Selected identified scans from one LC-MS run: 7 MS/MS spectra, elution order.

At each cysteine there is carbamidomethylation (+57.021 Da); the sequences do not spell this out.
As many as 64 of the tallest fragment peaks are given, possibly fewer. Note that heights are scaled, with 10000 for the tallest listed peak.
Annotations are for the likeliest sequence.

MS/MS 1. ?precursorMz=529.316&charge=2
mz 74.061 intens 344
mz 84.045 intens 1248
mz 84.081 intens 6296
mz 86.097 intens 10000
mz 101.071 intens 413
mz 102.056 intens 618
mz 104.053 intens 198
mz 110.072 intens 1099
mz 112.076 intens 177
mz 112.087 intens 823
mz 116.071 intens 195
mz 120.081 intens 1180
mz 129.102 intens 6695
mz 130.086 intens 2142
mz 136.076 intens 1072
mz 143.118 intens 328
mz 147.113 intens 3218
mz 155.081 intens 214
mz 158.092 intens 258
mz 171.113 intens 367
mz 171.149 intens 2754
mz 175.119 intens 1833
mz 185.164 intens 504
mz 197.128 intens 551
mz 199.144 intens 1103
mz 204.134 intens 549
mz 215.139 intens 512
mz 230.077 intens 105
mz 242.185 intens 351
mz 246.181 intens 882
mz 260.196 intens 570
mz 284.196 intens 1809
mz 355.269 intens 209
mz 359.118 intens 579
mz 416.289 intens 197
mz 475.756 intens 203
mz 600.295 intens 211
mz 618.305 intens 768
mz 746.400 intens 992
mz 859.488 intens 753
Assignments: y1 +K (147.113) | y2 +I (260.196) | y5 +NDE (618.305) | y6 +K (746.400) | y7 +I (859.488) | b2 +VV (199.144) | y1-H2O (129.102) | y1-NH3 (130.086) | y2-H2O (242.185) | y5-H2O (600.295) | a2 (171.149) | int ND (230.077) | int NDE (359.118) | imm E-H2O (84.045) | imm K-NH3 (84.081) | imm L/I (86.097) | imm E (102.056)
Peptide candidates:
  VVIKNDEIK [very strong, 99%]
PTMs: none; Theoretical neutral mass: 1056.6179 Da; Share of listed intensity explained: 73%; Backbone bonds with an ion: 5 of 8; Observed mass: 1056.617 Da; Order not shown by the fragments: N5-E7

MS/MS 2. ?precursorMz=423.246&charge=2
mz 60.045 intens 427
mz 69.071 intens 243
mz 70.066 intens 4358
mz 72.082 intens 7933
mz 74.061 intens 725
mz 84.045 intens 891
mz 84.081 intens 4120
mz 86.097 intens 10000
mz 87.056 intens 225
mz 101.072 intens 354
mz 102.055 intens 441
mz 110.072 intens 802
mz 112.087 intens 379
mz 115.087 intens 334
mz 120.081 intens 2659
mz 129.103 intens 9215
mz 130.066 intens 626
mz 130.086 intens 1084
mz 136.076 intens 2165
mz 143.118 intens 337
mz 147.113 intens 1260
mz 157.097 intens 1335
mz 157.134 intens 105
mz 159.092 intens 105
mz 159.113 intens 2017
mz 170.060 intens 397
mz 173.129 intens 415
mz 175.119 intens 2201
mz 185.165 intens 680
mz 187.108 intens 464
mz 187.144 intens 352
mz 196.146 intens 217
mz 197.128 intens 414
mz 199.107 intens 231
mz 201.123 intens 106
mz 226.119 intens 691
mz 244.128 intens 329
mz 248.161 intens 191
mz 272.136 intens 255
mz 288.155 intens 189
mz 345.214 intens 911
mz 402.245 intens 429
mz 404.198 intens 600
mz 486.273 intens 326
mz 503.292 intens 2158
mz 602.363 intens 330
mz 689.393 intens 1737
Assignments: y1 +R (175.119) | y3 +IN (402.245) | y4 +T (503.292) | y5 +V (602.363) | y6 +S (689.393) | b2 +GV (157.097) | b3 +S (244.128) | y2-NH3 (272.136) | b3-H2O (226.119) | a2 (129.103) | int VS-CO (159.113) | int VT-CO (173.129) | int VS (187.108) | int VT (201.123) | int SVT (288.155) | imm S (60.045) | imm V (72.082) | imm T (74.061) | imm L/I (86.097) | imm N (87.056) | imm R-NH3 (112.087)
Peptide candidates:
  GVSVTINR [very strong, 99%]
PTMs: none; Theoretical neutral mass: 844.4767 Da; Share of listed intensity explained: 63%; Backbone bonds with an ion: 5 of 7; Observed mass: 844.477 Da; Order not shown by the fragments: G1-V2, I6-N7

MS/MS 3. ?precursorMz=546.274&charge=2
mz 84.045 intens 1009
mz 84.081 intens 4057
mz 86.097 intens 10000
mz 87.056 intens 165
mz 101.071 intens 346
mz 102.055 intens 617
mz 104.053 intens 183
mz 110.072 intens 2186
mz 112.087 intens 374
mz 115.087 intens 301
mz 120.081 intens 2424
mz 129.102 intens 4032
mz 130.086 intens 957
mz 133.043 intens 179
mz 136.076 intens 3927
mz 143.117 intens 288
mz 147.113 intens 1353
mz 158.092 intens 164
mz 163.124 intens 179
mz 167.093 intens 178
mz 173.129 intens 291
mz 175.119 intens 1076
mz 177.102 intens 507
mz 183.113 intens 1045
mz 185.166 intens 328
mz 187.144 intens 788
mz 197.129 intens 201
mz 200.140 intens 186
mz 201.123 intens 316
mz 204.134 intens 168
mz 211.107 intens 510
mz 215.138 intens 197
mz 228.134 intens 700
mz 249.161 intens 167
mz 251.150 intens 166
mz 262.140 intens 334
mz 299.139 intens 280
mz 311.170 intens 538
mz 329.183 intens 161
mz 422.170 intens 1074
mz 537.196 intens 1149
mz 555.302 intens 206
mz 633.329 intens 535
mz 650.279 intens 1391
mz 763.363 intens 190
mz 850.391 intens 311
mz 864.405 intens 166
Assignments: y1 +K (147.113) | y2 +D (262.140) | y3 +C (422.170) | y4 +D (537.196) | y5 +I (650.279) | y6 +I (763.363) | y7 +T (864.405) | b2 +LN (228.134) | b3 +T (329.183) | y1-H2O (129.102) | y1-NH3 (130.086) | b2-NH3 (211.107) | b3-H2O (311.170) | a2 (200.140) | int TI-CO (187.144) | int TI-H2O (197.129) | int TI (215.138) | imm K-NH3 (84.081) | imm L/I (86.097) | imm N (87.056) | imm C(cam) (133.043)
Peptide candidates:
  LNTIIDCDK [very strong, 99%]
PTMs: only the fixed ones; Theoretical neutral mass: 1090.5329 Da; Share of listed intensity explained: 62%; Backbone bonds with an ion: 7 of 8; Observed mass: 1090.533 Da; Order not shown by the fragments: L1-N2

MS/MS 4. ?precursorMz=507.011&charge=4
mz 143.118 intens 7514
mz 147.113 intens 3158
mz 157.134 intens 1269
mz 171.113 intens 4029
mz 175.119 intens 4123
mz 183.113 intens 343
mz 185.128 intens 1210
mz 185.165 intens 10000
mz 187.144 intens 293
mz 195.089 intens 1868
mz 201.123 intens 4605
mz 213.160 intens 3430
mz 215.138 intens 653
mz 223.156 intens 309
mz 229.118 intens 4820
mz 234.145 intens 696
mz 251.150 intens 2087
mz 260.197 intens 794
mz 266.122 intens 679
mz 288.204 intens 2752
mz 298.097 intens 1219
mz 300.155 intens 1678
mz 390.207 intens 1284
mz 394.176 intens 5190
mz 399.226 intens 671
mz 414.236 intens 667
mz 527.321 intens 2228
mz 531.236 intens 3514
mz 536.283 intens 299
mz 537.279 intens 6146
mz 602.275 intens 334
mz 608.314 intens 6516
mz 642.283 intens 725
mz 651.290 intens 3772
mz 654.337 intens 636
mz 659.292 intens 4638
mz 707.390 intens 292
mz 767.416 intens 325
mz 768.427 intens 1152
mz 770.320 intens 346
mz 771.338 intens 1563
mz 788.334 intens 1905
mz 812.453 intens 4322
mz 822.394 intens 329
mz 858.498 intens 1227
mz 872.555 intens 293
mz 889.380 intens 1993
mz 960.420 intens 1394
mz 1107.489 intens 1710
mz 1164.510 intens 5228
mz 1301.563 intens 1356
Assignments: y1 +K (147.113) | y2 +S (234.145) | y3 +C (394.176) | y4 +H (531.236) | y4++ (266.122) | y5 +A (602.275) | y6 +G (659.292) | y7 +E (788.334) | y8 +T (889.380) | y9 +A (960.420) | y10 +F (1107.489) | y11 +G (1164.510) | y12 +H (1301.563) | y12++ (651.290) | b2 +VL (213.160) | y7-H2O (770.320) | y12-H2O++ (642.283) | a2 (185.165) | int AV-CO (143.118) | int LA-CO (157.134) | int AV (171.113) | int LA (185.128) | int HG (195.089) | int VE-CO (201.123) | int LH-CO (223.156) | int VE (229.118) | int LH (251.150) | int HC (298.097) | int AVE (300.155) | int AVEV (399.226)
Peptide candidates:
  VLAVEVLHGFATEGAHCSK [very strong, 99%]
PTMs: only the fixed ones; Theoretical neutral mass: 2024.0149 Da; Share of listed intensity explained: 69%; Backbone bonds with an ion: 13 of 18; Observed mass: 2024.015 Da; Order not shown by the fragments: V1-L2, A3-L7
Looks chimeric with: KGDLLLGDVAFQSR, 3+, precursor 506.95. Ions: y1 (175.119) | y3 (390.207) | b4 (414.236) | b5 (527.321) | y4 (537.279) | y5 (608.314) | b8 (812.453)

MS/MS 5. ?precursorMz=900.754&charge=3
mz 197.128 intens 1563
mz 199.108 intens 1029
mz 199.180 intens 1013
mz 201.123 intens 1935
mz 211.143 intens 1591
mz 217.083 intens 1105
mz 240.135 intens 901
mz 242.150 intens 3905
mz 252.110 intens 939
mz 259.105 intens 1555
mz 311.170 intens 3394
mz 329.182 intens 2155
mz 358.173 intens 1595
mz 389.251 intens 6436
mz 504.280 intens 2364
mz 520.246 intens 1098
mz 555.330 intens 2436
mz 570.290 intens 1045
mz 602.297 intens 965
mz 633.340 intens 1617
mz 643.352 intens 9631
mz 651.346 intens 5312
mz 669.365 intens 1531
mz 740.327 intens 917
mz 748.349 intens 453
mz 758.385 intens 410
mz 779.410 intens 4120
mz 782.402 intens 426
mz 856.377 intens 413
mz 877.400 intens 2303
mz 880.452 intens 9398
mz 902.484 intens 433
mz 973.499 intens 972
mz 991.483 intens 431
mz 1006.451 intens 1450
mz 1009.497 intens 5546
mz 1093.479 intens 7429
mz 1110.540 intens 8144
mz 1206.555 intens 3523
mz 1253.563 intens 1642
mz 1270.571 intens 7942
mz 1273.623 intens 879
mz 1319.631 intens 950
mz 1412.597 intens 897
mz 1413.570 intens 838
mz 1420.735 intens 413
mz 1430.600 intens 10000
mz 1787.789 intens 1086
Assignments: y3 +TLR (389.251) | y4 +D (504.280) | y5 +F (651.346) | y6 +Q (779.410) | y7 +T (880.452) | y8 +E (1009.497) | y9 +T (1110.540) | y10 +C (1270.571) | y11 +C (1430.600) | b2 +IQ (242.150) | b3 +S (329.182) | b5 +LC (602.297) | y5-H2O (633.340) | y8-H2O (991.483) | y11-H2O (1412.597) | y11-NH3 (1413.570) | b3-H2O (311.170) | int PT (199.108) | int SL (201.123) | int DT (217.083) | int SGN (259.105) | int SGNV (358.173) | int PTISGN (570.290)
Peptide candidates:
  IQSLCPTISGNVCCTETQFDTLR [very strong, 99%]
PTMs: only the fixed ones; Theoretical neutral mass: 2699.2353 Da; Share of listed intensity explained: 65%; Backbone bonds with an ion: 12 of 22; Observed mass: 2699.240 Da; Order not shown by the fragments: I1-Q2, L4-C5, P6-V12, T21-R23

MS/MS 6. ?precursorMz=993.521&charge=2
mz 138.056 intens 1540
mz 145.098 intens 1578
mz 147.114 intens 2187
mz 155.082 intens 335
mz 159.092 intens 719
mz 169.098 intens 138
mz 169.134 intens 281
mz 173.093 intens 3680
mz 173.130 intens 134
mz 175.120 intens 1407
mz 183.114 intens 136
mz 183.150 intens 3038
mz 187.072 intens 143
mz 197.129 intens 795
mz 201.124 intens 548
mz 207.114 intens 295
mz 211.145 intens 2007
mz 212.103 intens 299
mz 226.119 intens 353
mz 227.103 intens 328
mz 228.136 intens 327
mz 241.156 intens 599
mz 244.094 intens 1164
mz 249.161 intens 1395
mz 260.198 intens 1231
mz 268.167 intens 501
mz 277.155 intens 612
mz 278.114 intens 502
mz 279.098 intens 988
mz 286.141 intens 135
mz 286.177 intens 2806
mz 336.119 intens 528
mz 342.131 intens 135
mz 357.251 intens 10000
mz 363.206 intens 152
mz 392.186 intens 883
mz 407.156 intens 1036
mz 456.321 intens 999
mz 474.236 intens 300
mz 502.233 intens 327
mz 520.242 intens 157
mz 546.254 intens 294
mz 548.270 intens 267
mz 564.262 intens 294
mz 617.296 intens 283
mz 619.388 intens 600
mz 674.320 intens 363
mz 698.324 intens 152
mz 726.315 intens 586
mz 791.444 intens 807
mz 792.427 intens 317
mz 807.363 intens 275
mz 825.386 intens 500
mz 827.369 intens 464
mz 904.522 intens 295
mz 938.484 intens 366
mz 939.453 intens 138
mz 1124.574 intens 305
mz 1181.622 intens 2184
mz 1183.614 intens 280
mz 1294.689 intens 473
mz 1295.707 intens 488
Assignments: y1 +K (147.114) | y2 +L (260.198) | y3 +P (357.251) | y4 +V (456.321) | y5 +Y (619.388) | y7 +GD (791.444) | y8 +L (904.522) | y11 +GGY (1181.622) | y12 +L (1294.689) | b2 +TA (173.093) | b3 +L (286.177) | b5 +YD (564.262) | b2-H2O (155.082) | b3-H2O (268.167) | b5-H2O (546.254) | b6-H2O (674.320) | a2 (145.098) | int VP-CO (169.134) | int PL-CO (183.150) | int VP (197.129) | int PL (211.145) | int LGG (228.136) | int DQ (244.094) | int LY-CO (249.161) | int LY (277.155) | int GGY (278.114) | int YD (279.098) | int LGD (286.141) | int GDY (336.119) | int LYD (392.186) | int YDQ (407.156) | int LYDQ (520.242)
Peptide candidates:
  TALYDQLGGYLGDYVPLK [strong, 90%]
PTMs: none; Theoretical neutral mass: 1985.0146 Da; Share of listed intensity explained: 78%; Backbone bonds with an ion: 12 of 17; Observed mass: 1985.027 Da; Order not shown by the fragments: T1-A2, Y4-D5, G8-Y10, G12-D13

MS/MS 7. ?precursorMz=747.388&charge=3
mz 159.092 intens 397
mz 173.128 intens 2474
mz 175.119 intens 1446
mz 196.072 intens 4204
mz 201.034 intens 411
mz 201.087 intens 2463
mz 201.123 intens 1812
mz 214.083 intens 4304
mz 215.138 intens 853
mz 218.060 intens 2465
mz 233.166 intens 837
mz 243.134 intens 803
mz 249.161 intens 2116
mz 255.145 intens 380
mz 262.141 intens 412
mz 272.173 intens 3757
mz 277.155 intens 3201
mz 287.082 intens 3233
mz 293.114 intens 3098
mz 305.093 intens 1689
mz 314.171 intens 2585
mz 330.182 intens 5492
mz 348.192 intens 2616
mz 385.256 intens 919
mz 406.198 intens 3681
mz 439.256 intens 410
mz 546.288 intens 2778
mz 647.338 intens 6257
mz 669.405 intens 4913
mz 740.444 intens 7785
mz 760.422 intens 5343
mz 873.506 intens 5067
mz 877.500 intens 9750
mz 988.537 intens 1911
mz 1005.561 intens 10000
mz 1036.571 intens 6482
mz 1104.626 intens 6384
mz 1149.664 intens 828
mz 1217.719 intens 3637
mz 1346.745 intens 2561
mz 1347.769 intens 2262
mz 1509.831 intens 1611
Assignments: y1 +R (175.119) | y2 +P (272.173) | y3 +L (385.256) | y6 +GNI (669.405) | y7 +A (740.444) | y8 +H (877.500) | y8++ (439.256) | y9 +Q (1005.561) | y10 +V (1104.626) | y11 +L (1217.719) | y12 +E (1346.745) | y13 +Y (1509.831) | b2 +GC (218.060) | b3 +S (305.093) | y2-NH3 (255.145) | y9-NH3 (988.537) | b3-H2O (287.082) | int SI-CO (173.128) | int AE (201.087) | int SI (201.123) | int EL-CO (215.138) | int EL (243.134) | int LY-CO (249.161) | int LY (277.155) | int YE (293.114) | int IAE (314.171) | int ELY (406.198)
Peptide candidates:
  GCSIAELYELVQHAGNILPR [very strong, 99%]
PTMs: only the fixed ones; Theoretical neutral mass: 2239.1419 Da; Share of listed intensity explained: 64%; Backbone bonds with an ion: 13 of 19; Observed mass: 2239.142 Da; Order not shown by the fragments: G1-C2, I4-L7, G15-I17

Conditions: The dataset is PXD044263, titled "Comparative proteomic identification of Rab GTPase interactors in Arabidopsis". Sampled organism(s): Arabidopsis thaliana. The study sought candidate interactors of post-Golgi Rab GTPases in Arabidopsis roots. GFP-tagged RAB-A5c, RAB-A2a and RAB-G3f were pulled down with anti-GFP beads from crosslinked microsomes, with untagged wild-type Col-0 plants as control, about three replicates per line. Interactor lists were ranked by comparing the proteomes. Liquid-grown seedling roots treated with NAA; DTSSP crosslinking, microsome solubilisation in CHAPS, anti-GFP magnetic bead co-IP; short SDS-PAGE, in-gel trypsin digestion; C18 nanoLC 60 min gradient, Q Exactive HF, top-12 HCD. Experimental condition: strain: Col-0; material: roots; treatment: naphthyl acetic acid; dose: 5 µM; time: 3 days after treatment (17 days growth); medium: 0.3x Murashige and Skoog, 1% sucrose, liquid; extract: anti-GFP co-immunoprecipitation of crosslinked microsomes. Peptides were produced with trypsin as the protease.